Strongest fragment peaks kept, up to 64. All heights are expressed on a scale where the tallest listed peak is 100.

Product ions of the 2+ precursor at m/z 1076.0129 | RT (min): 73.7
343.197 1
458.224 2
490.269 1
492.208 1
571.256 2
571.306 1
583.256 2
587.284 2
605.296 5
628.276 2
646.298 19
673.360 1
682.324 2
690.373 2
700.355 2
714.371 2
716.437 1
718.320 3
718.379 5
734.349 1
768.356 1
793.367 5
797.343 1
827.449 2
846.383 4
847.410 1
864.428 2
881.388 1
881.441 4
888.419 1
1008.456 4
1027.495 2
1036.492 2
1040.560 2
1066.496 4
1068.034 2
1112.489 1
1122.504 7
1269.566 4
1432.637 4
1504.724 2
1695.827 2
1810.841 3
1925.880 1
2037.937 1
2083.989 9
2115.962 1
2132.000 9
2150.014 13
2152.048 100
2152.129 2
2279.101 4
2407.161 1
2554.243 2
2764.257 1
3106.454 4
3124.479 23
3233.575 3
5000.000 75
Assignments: 646.30 = y5+, 793.37 = y6+ +F, 888.42 = y14++, 2037.94 = y16+ +FD, 605.30 = b5+, 718.38 = b6+ +L, 881.44 = b7+ +Y, 587.28 = b5-H2O+
Candidates: {"IFDTQLYFDSKFPC[Carbamidomethyl]QNK": 0.90}
PTMs: carbamidomethylation on C14
Elemental formula: C99H143N23O29S
Share of listed intensity explained: 12%
Bonds covered: 7 of 16
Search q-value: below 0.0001

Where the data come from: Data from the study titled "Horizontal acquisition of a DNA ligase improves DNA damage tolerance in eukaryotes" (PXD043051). The sample comes from Adineta vaga. Experimental condition: material: whole animal soluble protein extract. The proteins were cleaved with trypsin. Mass spectrometer used: timsTOF Pro.